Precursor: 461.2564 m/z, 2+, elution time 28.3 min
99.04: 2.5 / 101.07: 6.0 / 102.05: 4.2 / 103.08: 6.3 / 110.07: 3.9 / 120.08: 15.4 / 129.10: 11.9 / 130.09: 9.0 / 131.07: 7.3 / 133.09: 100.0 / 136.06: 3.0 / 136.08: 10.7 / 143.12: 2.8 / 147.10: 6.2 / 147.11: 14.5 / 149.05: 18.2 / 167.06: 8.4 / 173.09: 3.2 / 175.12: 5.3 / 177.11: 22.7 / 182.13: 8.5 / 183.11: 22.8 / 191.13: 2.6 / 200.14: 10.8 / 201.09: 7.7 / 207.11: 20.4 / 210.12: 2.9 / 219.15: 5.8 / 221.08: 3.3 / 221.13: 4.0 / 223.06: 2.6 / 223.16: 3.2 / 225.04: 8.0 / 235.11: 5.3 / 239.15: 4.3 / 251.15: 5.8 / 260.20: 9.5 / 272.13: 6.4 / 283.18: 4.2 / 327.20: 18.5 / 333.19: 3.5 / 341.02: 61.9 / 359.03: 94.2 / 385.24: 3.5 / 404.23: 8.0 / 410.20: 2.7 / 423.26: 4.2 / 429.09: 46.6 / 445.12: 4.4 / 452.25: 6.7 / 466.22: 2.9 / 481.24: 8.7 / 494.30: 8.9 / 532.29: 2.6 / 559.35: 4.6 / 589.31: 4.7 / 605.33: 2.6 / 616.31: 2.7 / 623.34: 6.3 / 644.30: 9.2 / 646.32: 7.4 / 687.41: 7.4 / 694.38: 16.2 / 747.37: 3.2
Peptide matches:
1. QVAEAYLK	99%
Theoretical neutral mass: 920.4967 Da
Mass error: +1.6 ppm
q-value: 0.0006
Stretches of unproven order: Q1-V2
Fragment assignments:
  101.07 a1
  102.05 immonium E
  129.10 y1-H2O
  130.09 y1-NH3
  136.08 immonium Y
  147.11 y1
  200.14 a2
  210.12 b2-H2O
  260.20 y2
  410.20 b4-H2O
  423.26 y3
  452.25 precursor-H2O^2
  481.24 b5-H2O
  494.30 y4
  605.33 y5-H2O
  623.34 y5
  644.30 b6-H2O
  694.38 y6

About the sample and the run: The proteins underwent trypsin digestion. Instrument and fragmentation method: Orbitrap Exploris 240, HCD.